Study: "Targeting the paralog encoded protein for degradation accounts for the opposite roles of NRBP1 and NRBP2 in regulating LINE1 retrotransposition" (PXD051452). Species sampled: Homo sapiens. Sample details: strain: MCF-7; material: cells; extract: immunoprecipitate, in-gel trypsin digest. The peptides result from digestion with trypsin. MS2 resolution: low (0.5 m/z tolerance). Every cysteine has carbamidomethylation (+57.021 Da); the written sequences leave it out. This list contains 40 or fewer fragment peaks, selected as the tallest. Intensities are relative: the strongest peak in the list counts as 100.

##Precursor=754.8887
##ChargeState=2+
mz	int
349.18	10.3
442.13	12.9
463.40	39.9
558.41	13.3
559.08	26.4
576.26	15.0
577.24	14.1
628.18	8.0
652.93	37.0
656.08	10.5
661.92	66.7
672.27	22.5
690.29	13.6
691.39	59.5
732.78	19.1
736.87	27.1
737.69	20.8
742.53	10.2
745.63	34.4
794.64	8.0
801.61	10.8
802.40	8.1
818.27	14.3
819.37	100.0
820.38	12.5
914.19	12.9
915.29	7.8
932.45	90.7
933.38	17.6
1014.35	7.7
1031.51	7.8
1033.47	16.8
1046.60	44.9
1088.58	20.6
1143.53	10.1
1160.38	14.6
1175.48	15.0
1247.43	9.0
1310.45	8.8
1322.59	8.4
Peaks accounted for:
y3 +SSR: 349.18
y4 +N: 463.40
y5 +I: 576.26
y6 +D: 691.39
y7 +Q: 819.37
y8 +L: 932.45
y9 +V: 1031.51
y10 +G: 1088.58
y11 +S: 1175.48
y12 +F: 1322.59
y12^2: 661.92
b7: 690.29
b8 +Q: 818.27
b10 +DI: 1046.60
b11 +N: 1160.38
b12 +S: 1247.43
y9-NH3: 1014.35
y12-H2O^2: 652.93
b7-H2O: 672.27
b11-NH3: 1143.53
b6-H2O or y5-NH3: 559.08
parent-H2O^2: 745.63
y7+i: 820.38
Possible sequences:
- SVFSGVLQDINSSR - 99%
Mods: none | Elemental formula: C64H105N19O23 | Calculated monoisotopic mass: 1507.7631 Da | Share of listed intensity explained: 75% | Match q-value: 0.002 | Observed mass: 1507.763 Da | Residues the ladder does not order: S1-V2, S13-R14